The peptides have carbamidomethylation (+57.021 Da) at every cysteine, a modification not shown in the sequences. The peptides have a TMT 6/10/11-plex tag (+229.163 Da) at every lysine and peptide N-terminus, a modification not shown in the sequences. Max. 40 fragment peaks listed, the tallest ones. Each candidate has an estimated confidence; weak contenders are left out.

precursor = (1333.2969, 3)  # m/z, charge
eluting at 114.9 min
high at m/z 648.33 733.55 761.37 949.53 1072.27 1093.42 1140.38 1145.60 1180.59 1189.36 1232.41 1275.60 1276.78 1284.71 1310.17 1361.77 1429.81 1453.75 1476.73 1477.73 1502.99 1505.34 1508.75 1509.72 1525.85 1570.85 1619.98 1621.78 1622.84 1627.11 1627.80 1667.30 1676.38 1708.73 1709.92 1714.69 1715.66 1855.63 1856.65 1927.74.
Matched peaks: 648.33 y4; 761.37 y5 +L; 1232.41 y9; 1361.77 y10 +E; 1476.73 y11 +D; 1714.69 y13 +S(ph)A; 1072.27 y17^2; 1145.60 y18^2 +F; 1189.36 y19^2 +S; 733.55 b4; 949.53 b6 +SE; 1093.42 b8 +GS; 1180.59 b9 +S; 1508.75 b12 +ISQ; 1621.78 b13 +L; 1708.73 b14 +S; 1855.63 b15 +F; 1275.60 b10-H2O; 1627.11 b28-H3PO4^2; 1276.78 b10-H2O iso1; 1477.73 y11 iso1; 1509.72 b12 iso1; 1622.84 b13 iso1; 1709.92 b14 iso1; 1715.66 y13 iso1; 1856.65 b15 iso1
Best match: FQDLSEGSSISQLSFAEDIS(ph)ADEDDQILSQGK [likely] or FQDLSEGSSISQLS(ph)FAEDISADEDDQILSQGK [unlikely]
From protein: Ribosomal RNA processing protein 1 homolog B (RRP1B, Q14684)
Measured neutral mass: 3996.869 Da

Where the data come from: The sample is from Homo sapiens. Cleavage enzyme: trypsin. Data were collected with CID fragmentation on Orbitrap Fusion Lumos. Low-resolution MS/MS; allow 0.5 m/z on fragment masses.